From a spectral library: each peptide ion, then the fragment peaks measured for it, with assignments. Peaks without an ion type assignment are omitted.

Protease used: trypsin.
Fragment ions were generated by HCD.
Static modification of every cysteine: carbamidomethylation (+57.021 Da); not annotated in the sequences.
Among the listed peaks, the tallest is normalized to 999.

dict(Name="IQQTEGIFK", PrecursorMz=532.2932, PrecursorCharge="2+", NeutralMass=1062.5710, msms={120.081: (338, "Imm-F"), 129.102: (999, "y1-H2O"), 130.087: (313, "y1-NH3"), 147.113: (525, "y1"), 225.123: (189, "b2-NH3"), 242.151: (281, "b2"), 294.182: (404, "y2"), 464.292: (170, "y4"), 466.747: (222, "y8-H2O++"), 694.374: (289, "y6"), 804.426: (154, "y7-H2O"), 805.416: (303, "y7-NH3"), 822.440: (423, "y7"), 933.470: (264, "y8-NH3")})
Confidence: 0.99

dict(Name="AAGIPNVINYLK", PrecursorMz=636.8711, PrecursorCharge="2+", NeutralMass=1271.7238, msms={136.076: (748, "Imm-Y"), 143.082: (264, "b2"), 147.113: (352, "y1"), 200.103: (758, "b3"), 260.198: (85, "y2"), 285.192: (522, "a4"), 311.173: (226, "int. PNV"), 313.186: (155, "b4"), 424.256: (162, "int. IPNV"), 480.778: (216, "y8++"), 537.306: (188, "y4"), 650.386: (148, "y5"), 701.361: (110, "int. PNVINY"), 832.458: (237, "b9-H2O"), 863.498: (89, "y7"), 960.548: (999, "y8")})
Confidence: 0.99

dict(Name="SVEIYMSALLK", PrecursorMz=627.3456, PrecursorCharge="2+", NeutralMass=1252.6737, msms={136.076: (252, "Imm-Y"), 147.114: (140, "y1"), 159.079: (31, "int. SA"), 159.113: (999, "a2"), 187.108: (486, "b2"), 201.124: (38, "int. VE-CO"), 215.140: (153, "int. EI-CO"), 229.120: (35, "int. VE"), 243.135: (63, "int. EI"), 254.152: (23, "int. SAL-H2O"), 260.197: (108, "y2"), 272.162: (42, "int. SAL"), 288.155: (28, "a3"), 316.151: (261, "b3"), 373.282: (60, "y3"), 403.203: (39, "int. MSAL"), 429.238: (25, "b4"), 444.320: (44, "y4"), 531.354: (140, "y5"), 662.393: (147, "y6"), 825.457: (342, "y7"), 938.545: (145, "y8"), 1049.579: (27, "y9-H2O"), 1067.584: (206, "y9")})
Confidence: 0.99